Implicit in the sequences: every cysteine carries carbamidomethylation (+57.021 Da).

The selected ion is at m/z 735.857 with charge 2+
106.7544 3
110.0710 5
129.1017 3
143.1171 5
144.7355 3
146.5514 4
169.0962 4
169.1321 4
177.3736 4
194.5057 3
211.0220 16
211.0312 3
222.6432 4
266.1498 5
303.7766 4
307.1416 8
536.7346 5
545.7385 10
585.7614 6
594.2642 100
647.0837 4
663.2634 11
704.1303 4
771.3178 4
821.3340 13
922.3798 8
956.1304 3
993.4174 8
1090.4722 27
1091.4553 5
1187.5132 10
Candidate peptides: {"LGLPPATSAPCCAR": 0.90}
Theoretical neutral mass: 1469.7119 Da
Explained intensity: 69%
Bonds covered: 6 of 13
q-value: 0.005
Protein match: Deleted in malignant brain tumors 1 protein-like (LOC116299051, A0A6P8I4Q3)
Cleavage: one end was not made by the enzyme
Residues the ladder does not order: L1-L3, S8-A9, P10-R14
Peak labels: {"y11++": 594.2642, "y10": 1090.4722, "y7": 821.3340, "y5": 663.2634, "y10++": 545.7385, "y11": 1187.5132, "y8": 922.3798, "y9": 993.4174, "y10-H2O++": 536.7346, "internal PPA": 266.1498, "a2": 143.1171, "internal PA": 169.0962}

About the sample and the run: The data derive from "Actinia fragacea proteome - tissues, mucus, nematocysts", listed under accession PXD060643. The sample originates from Actinia fragacea. Sample conditions: extract: SDT buffer protein extract, trypsin digest. The protease used was trypsin. The spectra come from Q Exactive HF, and fragmentation was by HCD.